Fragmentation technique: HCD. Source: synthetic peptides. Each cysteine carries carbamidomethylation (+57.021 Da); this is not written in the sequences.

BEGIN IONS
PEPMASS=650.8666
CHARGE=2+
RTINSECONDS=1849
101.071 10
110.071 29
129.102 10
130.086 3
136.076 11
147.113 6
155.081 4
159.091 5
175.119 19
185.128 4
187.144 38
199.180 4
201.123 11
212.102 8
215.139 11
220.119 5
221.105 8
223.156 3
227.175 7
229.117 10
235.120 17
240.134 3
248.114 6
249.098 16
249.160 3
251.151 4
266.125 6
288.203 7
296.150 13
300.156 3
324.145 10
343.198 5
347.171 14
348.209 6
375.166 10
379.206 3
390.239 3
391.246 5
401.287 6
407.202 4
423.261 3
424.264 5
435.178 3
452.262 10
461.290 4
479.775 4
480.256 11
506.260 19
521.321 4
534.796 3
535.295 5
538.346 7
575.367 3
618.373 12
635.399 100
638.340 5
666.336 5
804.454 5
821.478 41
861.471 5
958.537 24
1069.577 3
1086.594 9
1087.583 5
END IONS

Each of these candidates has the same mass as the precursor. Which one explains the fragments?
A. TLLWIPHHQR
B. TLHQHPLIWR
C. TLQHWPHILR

Candidate C. b and y ion matches: 3 for A, 5 for B and 13 for C.

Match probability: 0.99
Assignments:
635.399: y5
821.478: y6
187.144: a2
110.071: H immonium
958.537: y7
175.119: y1
235.120: int PH
296.150: int HW-CO
618.373: y5-NH3
215.139: b2
480.256: b4
452.262: a4
324.145: int HW
101.071: Q immonium
1086.594: y8
227.175: int IL
288.203: y2
538.346: y4
266.125: int QH
401.287: y3
343.198: b3
638.340: a5
804.454: y6-NH3
666.336: b5
159.091: W immonium
479.775: y7^2
521.321: y4-NH3
199.180: int IL-CO
251.151: int HI
461.290: int PHIL
379.206: int LQH
223.156: int HI-CO
1069.577: y8-NH3